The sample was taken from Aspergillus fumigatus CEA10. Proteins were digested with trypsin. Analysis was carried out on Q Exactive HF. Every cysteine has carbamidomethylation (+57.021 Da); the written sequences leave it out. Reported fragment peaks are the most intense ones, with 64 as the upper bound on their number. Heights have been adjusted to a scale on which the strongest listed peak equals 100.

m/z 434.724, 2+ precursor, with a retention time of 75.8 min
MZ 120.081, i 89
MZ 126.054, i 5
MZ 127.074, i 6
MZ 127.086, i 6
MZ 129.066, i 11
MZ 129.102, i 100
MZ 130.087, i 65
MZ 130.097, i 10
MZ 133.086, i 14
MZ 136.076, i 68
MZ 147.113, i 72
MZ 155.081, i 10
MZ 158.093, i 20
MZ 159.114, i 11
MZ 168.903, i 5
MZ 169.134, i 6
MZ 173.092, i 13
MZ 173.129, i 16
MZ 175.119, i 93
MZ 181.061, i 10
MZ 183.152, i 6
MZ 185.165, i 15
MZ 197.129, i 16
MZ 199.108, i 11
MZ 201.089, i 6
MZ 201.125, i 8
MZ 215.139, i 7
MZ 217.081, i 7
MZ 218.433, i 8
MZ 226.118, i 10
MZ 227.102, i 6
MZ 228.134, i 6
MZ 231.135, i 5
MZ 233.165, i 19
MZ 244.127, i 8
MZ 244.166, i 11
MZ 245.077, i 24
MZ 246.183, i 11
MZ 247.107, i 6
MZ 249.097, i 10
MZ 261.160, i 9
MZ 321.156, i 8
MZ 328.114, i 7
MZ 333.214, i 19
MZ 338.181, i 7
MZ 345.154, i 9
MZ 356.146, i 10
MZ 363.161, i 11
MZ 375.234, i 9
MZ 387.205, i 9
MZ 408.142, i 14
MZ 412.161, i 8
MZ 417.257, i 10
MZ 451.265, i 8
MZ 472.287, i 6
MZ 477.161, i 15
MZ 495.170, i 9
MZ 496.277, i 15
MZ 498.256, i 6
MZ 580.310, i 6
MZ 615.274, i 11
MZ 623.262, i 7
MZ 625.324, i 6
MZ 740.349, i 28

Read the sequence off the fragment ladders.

The precursor sits at m/z 434.724 with charge 2+, so the neutral mass is 867.433 Da.

With water plus a proton (19.018) as the starting point, the y ladder from the C-terminus reads:
y1 147.113: +128.095 = K
y2 246.183: +99.070 = V
y3 333.214: +87.031 = S
y4 496.277: +163.063 = Y
y5 625.324: +129.047 = E
y6 740.349: +115.025 = D
From the final y ion to the full peptide (MH+): 128.09 = K

From a start of one proton (1.007), the b ions read from the N-terminal end:
b2 244.127: +243.120 = possibly D + K, or G + W, or R + S (order not shown)
b ion 623.262: +379.135 = a gap that this step does not resolve
Delta (MH+ - H2O - last b): 227.17 = possibly K + V (order not shown)

KDEYSVK matches; calculated mass 867.434 Da.

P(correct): 0.99
Matched peaks:
129.102: y1-H2O
130.087: y1-NH3
136.076: immonium Y
147.113: y1
226.118: b2-H2O
227.102: b2-NH3
244.127: b2
246.183: y2
333.214: y3
356.146: b3-NH3
408.142: DEY internal
495.170: DEYS internal
496.277: y4
623.262: b5
625.324: y5
740.349: y6